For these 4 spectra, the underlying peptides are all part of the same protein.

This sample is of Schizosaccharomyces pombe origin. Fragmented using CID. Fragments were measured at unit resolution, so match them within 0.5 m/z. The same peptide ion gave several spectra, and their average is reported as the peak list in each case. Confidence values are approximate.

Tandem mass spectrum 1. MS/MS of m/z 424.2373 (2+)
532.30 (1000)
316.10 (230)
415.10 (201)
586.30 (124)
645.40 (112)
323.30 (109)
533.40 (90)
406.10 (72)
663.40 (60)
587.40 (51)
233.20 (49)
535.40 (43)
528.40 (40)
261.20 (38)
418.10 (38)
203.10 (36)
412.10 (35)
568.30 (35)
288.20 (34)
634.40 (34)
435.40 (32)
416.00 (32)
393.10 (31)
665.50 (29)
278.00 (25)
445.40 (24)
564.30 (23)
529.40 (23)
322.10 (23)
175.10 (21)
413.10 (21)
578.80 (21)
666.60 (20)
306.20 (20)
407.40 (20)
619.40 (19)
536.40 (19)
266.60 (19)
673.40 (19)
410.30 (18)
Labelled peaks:
435.40: y3
532.30: y4
645.40: y5
323.30: y5^2
203.10: b2
316.10: b3
673.40: b6
415.10: p-H2O^2
533.40: y4 13C
Candidate: SDIPFIR, 98%

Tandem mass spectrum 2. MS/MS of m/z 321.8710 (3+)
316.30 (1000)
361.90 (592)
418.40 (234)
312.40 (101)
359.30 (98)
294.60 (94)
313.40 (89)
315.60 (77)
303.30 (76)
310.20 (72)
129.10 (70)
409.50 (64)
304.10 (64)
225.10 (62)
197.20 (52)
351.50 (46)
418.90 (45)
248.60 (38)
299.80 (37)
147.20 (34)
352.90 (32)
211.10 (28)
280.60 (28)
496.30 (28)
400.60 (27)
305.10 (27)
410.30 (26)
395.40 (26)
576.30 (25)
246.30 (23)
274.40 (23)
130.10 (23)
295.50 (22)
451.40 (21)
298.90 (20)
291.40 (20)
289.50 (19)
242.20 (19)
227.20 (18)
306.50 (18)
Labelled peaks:
147.20: y1
246.30: y2
359.30: y3
496.30: y4
361.90: y6^2
418.40: y7^2
242.20: b2
303.30: b5^2
294.60: b5-H2O^2 or b5-NH3^2
316.30: p-H2O^3
Candidate: KLPEHLVK, 99%

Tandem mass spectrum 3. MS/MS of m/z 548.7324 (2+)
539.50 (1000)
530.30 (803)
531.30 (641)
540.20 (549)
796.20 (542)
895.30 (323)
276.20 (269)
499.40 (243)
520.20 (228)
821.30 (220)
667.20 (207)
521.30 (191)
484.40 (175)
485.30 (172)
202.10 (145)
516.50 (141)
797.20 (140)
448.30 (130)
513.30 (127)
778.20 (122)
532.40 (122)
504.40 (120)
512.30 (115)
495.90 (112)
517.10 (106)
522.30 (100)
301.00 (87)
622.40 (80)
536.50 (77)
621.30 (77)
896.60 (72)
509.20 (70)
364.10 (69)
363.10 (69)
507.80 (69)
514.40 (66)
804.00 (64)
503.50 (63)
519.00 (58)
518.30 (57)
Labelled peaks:
276.20: y2
520.20: y4
667.20: y5
796.20: y6
895.30: y7
448.30: y7^2
202.10: b2
301.00: b3
821.30: b7
778.20: y6-H2O
539.50: p-H2O^2
797.20: y6 13C
Candidate: SNVEM[Oxidation]EDTR, 99%

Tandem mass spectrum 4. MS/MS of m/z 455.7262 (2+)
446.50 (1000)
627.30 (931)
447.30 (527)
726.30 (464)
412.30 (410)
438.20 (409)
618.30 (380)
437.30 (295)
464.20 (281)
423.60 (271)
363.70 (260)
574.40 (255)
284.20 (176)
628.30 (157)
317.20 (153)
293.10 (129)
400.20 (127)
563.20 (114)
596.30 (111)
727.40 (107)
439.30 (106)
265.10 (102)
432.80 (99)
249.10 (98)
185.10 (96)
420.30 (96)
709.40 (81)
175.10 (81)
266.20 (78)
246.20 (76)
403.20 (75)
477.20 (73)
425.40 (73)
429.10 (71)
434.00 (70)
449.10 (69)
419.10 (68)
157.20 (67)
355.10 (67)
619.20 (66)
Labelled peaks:
175.10: y1
246.20: y2
317.20: y3
464.20: y4
627.30: y5
726.30: y6
363.70: y6^2
412.30: y7^2
185.10: b2
284.20: b3
429.10: b4-H2O
446.50: p-H2O^2
628.30: y5 13C
727.40: y6 13C
Candidate: SPVYM[Oxidation]AAR, 99%

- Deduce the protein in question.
  mRNA 3'-end-processing protein rna14 (rna14, O14233).

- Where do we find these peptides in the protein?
  SPVYMAAR (251-258), KLPEHLVK (423-430), SNVEMEDTR (642-650), SDIPFIR (713-719).

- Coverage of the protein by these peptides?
  Covered: 32 of 733 residues = 4%.